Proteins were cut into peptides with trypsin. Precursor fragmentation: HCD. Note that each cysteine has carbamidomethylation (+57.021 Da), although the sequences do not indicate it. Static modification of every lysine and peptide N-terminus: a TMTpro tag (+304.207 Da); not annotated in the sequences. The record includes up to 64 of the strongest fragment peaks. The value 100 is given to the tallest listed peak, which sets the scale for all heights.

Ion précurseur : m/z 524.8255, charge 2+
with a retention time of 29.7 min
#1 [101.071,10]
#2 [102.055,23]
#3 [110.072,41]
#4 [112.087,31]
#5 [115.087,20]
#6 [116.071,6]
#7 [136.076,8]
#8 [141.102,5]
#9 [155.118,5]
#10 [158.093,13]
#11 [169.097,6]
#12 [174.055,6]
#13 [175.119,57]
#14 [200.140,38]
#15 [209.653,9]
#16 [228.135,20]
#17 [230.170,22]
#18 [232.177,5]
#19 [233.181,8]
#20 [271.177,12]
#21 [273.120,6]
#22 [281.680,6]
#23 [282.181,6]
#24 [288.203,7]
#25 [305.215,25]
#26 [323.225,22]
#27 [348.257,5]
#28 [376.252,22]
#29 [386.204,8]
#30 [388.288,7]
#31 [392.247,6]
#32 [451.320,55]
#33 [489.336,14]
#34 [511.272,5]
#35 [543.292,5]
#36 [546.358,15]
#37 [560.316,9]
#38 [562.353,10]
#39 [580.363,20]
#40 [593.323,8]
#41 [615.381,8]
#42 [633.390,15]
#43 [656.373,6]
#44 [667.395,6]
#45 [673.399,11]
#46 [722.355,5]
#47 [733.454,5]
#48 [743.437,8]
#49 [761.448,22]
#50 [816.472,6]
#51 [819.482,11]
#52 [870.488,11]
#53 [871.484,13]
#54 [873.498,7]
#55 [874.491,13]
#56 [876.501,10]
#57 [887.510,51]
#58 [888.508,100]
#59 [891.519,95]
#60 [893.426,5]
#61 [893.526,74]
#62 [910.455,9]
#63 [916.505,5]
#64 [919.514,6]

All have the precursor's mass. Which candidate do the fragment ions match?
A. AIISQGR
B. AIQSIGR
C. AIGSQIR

C: AIGSQIR. Per candidate, the matched b and y ions number 5 for A, 5 for B and 9 for C.

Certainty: 0.99
Fragment assignments:
ion	m/z
immonium Q	101.071
immonium R-NH3	112.087
y1-NH3	158.093
y1	175.119
y2-NH3	271.177
internal-GSQ	273.120
y2	288.203
tag ion	305.215
a1	348.257
b1	376.252
internal-IGSQ	386.204
b2	489.336
y5-NH3	543.292
b3	546.358
y5	560.316
b4-H2O	615.381
b4	633.390
y6-NH3	656.373
y6	673.399
a5	733.454
b5-H2O	743.437
b5	761.448